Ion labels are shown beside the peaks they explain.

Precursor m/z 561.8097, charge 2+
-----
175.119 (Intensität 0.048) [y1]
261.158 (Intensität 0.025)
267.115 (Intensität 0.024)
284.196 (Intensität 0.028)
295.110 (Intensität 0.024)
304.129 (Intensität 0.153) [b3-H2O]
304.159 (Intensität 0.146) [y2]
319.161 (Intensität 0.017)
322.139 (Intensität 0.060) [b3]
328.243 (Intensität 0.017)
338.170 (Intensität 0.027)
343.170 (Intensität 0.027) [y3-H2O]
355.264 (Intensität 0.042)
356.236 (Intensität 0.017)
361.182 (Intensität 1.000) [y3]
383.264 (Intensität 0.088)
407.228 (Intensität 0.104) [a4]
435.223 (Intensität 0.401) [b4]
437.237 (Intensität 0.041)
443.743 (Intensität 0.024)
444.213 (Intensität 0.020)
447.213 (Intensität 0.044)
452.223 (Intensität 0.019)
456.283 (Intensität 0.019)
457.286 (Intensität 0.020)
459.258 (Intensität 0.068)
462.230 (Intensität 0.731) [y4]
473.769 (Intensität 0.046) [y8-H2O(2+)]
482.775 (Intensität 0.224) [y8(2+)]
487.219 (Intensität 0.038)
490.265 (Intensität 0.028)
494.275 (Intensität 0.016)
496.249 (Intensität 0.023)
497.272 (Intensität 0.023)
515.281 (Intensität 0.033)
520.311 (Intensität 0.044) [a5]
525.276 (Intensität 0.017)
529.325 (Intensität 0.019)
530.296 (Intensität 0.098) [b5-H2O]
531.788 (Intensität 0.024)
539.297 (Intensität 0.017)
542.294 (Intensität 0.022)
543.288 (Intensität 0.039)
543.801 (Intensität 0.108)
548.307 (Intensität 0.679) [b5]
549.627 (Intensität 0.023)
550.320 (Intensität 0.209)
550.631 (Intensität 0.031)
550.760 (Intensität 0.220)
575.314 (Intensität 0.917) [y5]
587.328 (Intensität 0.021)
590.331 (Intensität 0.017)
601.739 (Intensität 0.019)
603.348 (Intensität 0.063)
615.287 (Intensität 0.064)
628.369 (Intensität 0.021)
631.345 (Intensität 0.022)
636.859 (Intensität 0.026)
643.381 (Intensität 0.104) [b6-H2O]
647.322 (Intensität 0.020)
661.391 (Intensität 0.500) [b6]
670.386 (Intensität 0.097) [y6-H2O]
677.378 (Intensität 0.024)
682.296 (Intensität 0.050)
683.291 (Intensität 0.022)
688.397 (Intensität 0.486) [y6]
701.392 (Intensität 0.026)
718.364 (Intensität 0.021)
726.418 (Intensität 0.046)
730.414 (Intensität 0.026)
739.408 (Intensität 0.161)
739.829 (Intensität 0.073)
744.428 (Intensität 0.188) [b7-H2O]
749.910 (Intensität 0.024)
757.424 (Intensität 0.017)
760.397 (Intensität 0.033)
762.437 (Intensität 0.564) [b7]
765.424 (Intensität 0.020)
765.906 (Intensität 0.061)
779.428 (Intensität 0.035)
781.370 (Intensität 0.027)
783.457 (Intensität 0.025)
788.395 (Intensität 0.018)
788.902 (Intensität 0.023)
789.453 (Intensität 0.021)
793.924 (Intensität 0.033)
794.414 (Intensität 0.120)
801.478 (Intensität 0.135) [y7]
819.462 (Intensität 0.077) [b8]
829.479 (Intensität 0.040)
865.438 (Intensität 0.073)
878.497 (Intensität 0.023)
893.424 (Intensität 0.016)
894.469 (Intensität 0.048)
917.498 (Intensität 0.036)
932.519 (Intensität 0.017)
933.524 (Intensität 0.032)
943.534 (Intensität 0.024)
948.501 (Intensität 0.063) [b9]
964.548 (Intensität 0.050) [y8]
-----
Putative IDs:
#1 ASYLILTGER (confidence 99%)
Explained intensity: 70%; Cleavages seen: 8 of 9; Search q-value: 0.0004; Neutral mass: 1121.605 Da; Residues whose order the peaks leave open: A1-S2

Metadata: The digest was prepared with trypsin. Instrument and fragmentation method: LTQ Orbitrap Velos, CID.